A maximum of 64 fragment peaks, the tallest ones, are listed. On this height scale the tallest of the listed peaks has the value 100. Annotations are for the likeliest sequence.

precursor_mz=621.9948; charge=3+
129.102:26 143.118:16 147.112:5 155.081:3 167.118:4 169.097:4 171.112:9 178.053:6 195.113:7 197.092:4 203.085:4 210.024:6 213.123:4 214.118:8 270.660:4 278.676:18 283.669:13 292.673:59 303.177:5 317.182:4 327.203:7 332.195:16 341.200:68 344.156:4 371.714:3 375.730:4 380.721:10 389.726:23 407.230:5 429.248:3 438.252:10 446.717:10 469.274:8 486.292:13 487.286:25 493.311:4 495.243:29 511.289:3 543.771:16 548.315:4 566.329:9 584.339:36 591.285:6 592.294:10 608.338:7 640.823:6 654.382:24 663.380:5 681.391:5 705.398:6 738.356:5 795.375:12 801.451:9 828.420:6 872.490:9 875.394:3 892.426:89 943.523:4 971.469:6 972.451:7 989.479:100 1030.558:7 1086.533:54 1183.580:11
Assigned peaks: 303.177 y2, 591.285 y5, 738.356 y6, 795.375 y7, 892.426 y8, 446.717 y8²⁺, 989.479 y9, 495.243 y9²⁺, 1086.533 y10, 543.771 y10²⁺, 1183.580 y11, 592.294 y11²⁺, 640.823 y12²⁺, 171.112 b2, 487.286 b5, 584.339 b6, 292.673 b6²⁺, 681.391 b7, 341.200 b7²⁺, 389.726 b8²⁺, 438.252 b9²⁺, 875.394 y8-NH3, 971.469 y9-H2O, 972.451 y9-NH3, 469.274 b5-H2O, 566.329 b6-H2O, 283.669 b6-H2O²⁺, 663.380 b7-H2O, 332.195 b7-H2O²⁺, 380.721 b8-H2O²⁺, 429.248 b9-H2O²⁺, 143.118 a2, 155.081 int PG, 167.118 int PP-CO, 195.113 int PP, 317.182 int KST
Top candidate: GLKSTPPPPPPGFSSNQR, probability 99%
Error: -0.7 ppm
Explained intensity: 77%
Backbone bonds with an ion: 11 of 17
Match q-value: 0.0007
Neutral mass: 1862.963 Da
Residues whose order the peaks leave open: G1-L2, K3-T5, S14-N16, Q17-R18

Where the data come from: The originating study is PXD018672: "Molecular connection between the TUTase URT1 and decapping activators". Source organism: Arabidopsis thaliana. For digestion, trypsin was used.